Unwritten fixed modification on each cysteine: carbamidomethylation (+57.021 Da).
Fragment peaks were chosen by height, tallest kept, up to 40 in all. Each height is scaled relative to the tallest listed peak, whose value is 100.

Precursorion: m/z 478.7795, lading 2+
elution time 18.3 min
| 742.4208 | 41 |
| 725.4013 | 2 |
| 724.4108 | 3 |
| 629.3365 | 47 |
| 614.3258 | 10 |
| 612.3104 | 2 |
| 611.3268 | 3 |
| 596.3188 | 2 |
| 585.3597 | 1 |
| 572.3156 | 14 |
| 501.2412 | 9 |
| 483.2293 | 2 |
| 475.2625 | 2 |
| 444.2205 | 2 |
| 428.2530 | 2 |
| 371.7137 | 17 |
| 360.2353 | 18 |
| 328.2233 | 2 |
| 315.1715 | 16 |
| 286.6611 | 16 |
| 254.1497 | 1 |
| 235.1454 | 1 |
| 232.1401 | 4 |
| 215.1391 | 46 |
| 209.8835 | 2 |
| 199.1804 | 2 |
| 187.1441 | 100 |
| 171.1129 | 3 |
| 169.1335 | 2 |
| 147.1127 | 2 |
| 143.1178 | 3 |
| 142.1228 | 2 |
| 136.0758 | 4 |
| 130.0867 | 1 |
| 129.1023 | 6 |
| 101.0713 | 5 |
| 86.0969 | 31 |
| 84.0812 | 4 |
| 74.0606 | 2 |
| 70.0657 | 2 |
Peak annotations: 147.1127 y1; 360.2353 y3; 475.2625 y4; 572.3156 y5; 286.6611 y5²⁺; 629.3365 y6; 315.1715 y6²⁺; 742.4208 y7; 371.7137 y7²⁺; 428.2530 y8²⁺; 215.1391 b2; 328.2233 b3; 129.1023 y1-H2O; 130.0867 y1-NH3; 611.3268 y6-H2O; 612.3104 y6-NH3; 724.4108 y7-H2O; 725.4013 y7-NH3; 74.0606 a1; 187.1441 a2; 143.1178 int. IG-CO; 171.1129 int. IG; 70.0657 immonium P; 84.0812 immonium K-NH3; 86.0969 immonium L/I
Rank 1: TIIGPDGRK (very strong, 99%)
Formula: C41H73N13O13 | Share of listed intensity explained: 89% | Measured neutral mass: 955.544 Da | Order not fixed by the main ion series: G7-R8

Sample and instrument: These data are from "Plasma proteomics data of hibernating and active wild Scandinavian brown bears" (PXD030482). Species sampled: Ursus arctos arctos. Experimental condition: material: blood plasma (EDTA); extract: 50K MWCO filter permeate. The proteins had been digested by trypsin. The measurements used Q Exactive HF as the mass spectrometer and HCD for fragmentation.